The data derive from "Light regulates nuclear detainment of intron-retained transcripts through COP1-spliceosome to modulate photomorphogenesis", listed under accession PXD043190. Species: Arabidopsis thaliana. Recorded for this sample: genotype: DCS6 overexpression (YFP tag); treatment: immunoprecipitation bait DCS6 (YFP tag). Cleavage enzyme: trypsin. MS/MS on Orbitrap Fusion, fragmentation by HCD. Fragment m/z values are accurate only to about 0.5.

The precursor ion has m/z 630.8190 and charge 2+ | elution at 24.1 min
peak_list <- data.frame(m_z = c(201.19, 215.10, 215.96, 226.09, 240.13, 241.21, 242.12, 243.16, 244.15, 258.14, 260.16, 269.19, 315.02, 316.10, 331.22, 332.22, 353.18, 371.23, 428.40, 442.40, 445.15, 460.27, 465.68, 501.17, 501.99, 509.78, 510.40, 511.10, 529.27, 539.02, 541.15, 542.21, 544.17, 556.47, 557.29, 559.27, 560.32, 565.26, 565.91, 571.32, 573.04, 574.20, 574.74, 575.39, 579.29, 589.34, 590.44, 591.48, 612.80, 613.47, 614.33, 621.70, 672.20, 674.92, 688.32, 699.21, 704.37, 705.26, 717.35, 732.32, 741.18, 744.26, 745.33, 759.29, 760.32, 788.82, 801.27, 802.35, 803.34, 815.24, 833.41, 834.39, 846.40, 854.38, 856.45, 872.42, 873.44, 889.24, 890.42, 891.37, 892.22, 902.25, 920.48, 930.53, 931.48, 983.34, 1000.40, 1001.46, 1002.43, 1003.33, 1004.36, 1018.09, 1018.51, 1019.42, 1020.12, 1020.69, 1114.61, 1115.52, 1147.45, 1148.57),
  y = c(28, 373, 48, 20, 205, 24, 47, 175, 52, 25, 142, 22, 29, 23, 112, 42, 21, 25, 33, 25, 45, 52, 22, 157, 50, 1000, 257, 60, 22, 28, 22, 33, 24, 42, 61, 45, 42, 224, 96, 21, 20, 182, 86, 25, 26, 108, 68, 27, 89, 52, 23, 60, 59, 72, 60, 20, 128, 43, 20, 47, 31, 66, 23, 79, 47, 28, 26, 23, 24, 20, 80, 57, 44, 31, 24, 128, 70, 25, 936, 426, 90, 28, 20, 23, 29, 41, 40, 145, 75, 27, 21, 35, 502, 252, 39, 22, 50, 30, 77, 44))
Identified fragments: 215.10 = a2 | 226.09 = b2-NH3 | 243.16 = b2 | 260.16 = y2 | 331.22 = y3 | 371.23 = b3 | 428.40 = b4 | 460.27 = y4 | 509.78 = y9 2+ | 557.29 = b5 | 565.26 = y10-H2O 2+ | 571.32 = y5-H2O | 574.20 = y10 2+ | 589.34 = y5 | 704.37 = y6 | 705.26 = y6 M+1 | 833.41 = y7 | 872.42 = y8-H2O | 890.42 = y8 | 891.37 = y8 M+1 | 930.53 = b8 | 1001.46 = b9 | 1002.43 = b9 M+1 | 1018.51 = y9 | 1019.42 = y9 M+1 | 1114.61 = b10 | 1115.52 = b10 M+1
Possible sequences:
#1 LEKGEDEEALK 99%
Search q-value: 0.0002
Neutral mass: 1259.623 Da